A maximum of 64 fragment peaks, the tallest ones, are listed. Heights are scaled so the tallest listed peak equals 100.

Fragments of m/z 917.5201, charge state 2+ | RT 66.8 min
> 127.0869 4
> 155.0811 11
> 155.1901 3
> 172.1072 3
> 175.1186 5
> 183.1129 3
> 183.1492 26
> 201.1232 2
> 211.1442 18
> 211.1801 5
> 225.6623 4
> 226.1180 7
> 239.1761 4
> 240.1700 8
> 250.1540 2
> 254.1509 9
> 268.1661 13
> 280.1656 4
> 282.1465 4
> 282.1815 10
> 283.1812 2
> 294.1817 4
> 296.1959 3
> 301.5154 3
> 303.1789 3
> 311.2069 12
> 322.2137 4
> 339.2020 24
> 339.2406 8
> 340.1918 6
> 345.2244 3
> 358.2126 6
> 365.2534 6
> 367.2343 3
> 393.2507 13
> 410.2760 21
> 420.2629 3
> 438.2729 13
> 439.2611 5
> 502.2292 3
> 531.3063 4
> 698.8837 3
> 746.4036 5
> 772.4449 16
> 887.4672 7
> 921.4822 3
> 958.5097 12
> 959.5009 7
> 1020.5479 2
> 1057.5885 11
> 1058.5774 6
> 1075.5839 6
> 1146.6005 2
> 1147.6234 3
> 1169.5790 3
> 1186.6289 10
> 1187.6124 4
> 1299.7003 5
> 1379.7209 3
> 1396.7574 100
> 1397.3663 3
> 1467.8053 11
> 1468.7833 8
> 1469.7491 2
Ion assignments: internal-GP-CO (127.0869), internal-GP (155.0811), y1 (175.1186), internal-PL-CO (183.1492), internal-PL (211.1442), b3 (254.1509), internal-GPL (268.1661), internal-PLA (282.1815), internal-GPLA (339.2020), a4 (339.2406), y3 (345.2244), b4 (367.2343), a5 (410.2760), b5-H2O (420.2629), b5 (438.2729), y4 (531.3063), y12++ (698.8837), y6 (772.4449), y7 (887.4672), y8 (958.5097), y9 (1057.5885), y10-NH3 (1169.5790), y10 (1186.6289), y11 (1299.7003), y12-NH3 (1379.7209), y12 (1396.7574), y13 (1467.8053)
Interpretation: VGPLAPLEVADQLWVAR
Confidence: 99%
Competing matches: n/a
PTMs: none; Calculated mass: 1833.0149 Da; Error: +5.9 ppm; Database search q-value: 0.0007; Protein's organism: Streptomyces peucetius; Observed mass: 1833.026 Da

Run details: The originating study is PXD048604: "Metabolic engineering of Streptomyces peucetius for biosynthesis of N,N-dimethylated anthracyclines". The biological source of the sample is Streptomyces peucetius subsp. caesius. Digestion protease: trypsin. Measured on Q Exactive HF (HCD).